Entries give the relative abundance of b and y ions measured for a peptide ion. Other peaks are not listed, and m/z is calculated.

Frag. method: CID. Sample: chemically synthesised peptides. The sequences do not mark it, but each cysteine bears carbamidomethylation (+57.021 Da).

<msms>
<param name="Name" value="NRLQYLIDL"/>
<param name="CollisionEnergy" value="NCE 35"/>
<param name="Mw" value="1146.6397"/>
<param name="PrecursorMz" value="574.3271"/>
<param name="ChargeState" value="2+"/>
<mzs>247.129 271.151 338.182 360.213 384.235 394.724 451.266 473.297 508.780 512.294 517.306 636.360 675.357 764.419 788.441 877.503 901.525 1016.552 1033.604</mzs>
<intensities>50 4 1 13 3 10 40 10 82 24 2 16 17 2 40 4 100 12 1</intensities>
<annotation>"y2" "b2" "b5++" "y3" "b3" "b6++" "b7++" "y4" "b8++" "b4" "y8++" "y5" "b5" "y6" "b6" "y7" "b7" "b8" "y8"</annotation>
</msms>

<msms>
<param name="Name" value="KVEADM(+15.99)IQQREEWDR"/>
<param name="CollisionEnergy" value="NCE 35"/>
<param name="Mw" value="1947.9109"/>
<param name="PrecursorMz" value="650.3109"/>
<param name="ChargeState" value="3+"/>
<mzs>214.629 228.171 272.142 290.146 303.138 345.660 357.213 402.202 428.250 445.709 466.231 476.225 509.739 530.261 543.277 573.768 605.268 608.311 630.310 672.832 690.313 703.828 734.310 737.354 761.341 796.860 803.397 830.393 861.381 887.907 890.411 910.915 931.455 1018.470 1059.514 1146.529</mzs>
<intensities>1 2 1 1 1 1 1 1 1 2 1 5 1 1 7 4 3 2 5 3 1 30 1 5 10 26 1 9 95 21 1 100 1 1 1 1</intensities>
<annotation>"b4++" "b2" "b5++" "y2" "y4++" "b6++" "b3" "b7++" "b4" "y6++" "b8++" "y3" "y7++" "b9++" "b5" "y8++" "y4" "b10++" "y9++" "b11++" "b6" "y10++" "y5" "b12++" "y11++" "y12++" "b7" "b13++" "y13++" "b14++" "y6" "y14++" "b8" "y7" "b9" "y8"</annotation>
</msms>

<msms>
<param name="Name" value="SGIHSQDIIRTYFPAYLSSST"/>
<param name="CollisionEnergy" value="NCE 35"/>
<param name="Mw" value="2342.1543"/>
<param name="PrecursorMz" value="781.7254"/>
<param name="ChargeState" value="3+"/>
<mzs>258.145 294.130 363.164 381.162 395.204 476.248 482.236 494.246 554.299 604.823 610.294 657.309 686.354 725.321 728.346 753.385 759.889 808.415 809.927 825.399 838.405 867.441 931.470 951.489 972.467 974.986 1107.591 1135.531 1208.638 1236.578 1371.702 1392.679 1505.763 1518.770</mzs>
<intensities>6 2 5 8 2 3 2 12 9 4 3 12 26 7 8 20 100 3 2 32 1 1 1 2 12 3 2 1 1 1 1 1 1 3</intensities>
<annotation>"b3" "y3" "b7++" "y4" "b4" "b9++" "b5" "y5" "b10++" "b11++" "b6" "y6" "b12++" "b7" "y7" "y13++" "b13++" "b14++" "y14++" "y8" "b8" "y15++" "y16++" "b9" "y9" "y17++" "b10" "y10" "b11" "y11" "b12" "y12" "y13" "b13"</annotation>
</msms>